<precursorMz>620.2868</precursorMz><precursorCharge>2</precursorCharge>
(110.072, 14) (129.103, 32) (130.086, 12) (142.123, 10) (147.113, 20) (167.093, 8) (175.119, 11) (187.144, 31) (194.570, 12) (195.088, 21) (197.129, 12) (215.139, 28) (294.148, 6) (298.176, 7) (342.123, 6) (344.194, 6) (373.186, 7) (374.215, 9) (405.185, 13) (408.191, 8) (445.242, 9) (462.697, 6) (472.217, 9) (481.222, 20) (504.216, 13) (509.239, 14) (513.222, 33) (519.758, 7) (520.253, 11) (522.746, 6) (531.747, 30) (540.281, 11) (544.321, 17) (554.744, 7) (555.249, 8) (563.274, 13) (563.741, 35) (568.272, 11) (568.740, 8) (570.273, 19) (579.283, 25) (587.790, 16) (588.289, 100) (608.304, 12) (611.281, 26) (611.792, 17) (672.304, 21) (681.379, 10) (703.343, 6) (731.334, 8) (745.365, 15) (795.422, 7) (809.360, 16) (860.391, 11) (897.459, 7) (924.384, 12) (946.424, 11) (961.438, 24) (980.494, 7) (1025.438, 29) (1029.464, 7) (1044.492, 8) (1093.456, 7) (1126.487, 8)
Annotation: 147.113: y(1) +K, 294.148: y(2) +M[Oxidation], 408.191: y(4) +GG, 509.239: y(5) +T, 672.304: y(6) +Y, 809.360: y(7) +H, 405.185: y(7)^2, 924.384: y(8) +D, 462.697: y(8)^2, 1025.438: y(9) +T, 513.222: y(9)^2, 1126.487: y(10) +T, 563.741: y(10)^2, 215.139: b(2) +LT, 568.272: b(5) +TDH, 731.334: b(6) +Y, 946.424: b(9) +TGG, 1093.456: b(10) +M[Oxidation], 129.103: y(1)-H2O, 130.086: y(1)-NH3, 344.194: y(4)-CH4SO, 445.242: y(5)-CH4SO, 608.304: y(6)-CH4SO, 745.365: y(7)-CH4SO, 373.186: y(7)-CH4SO^2, 860.391: y(8)-CH4SO, 961.438: y(9)-CH4SO, 481.222: y(9)-CH4SO^2, 504.216: y(9)-H2O^2, 531.747: y(10)-CH4SO^2, 554.744: y(10)-H2O^2, 197.129: b(2)-H2O, 298.176: b(3)-H2O, 1029.464: b(10)-CH4SO, 187.144: a(2), 540.281: a(5), 703.343: a(6), 588.289: p-CH4SO^2, 611.281: p-H2O^2, 110.072: Imm-H, 555.249: y(10)-H2O^2 isotope
Likeliest peptide: LTTDHYTGGM[Oxidation]K (99%)
Mods: oxidation on M10
Chemical formula: C52H82N14O19S
Backbone bonds with an ion: 9 of 10
Protein: Ceruloplasmin (CP, P00450)
Protein positions: 700-710
Residues the ladder does not order: none

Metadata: The specimen is from Homo sapiens. Sample conditions: material: blood plasma. Fragmentation used: HCD.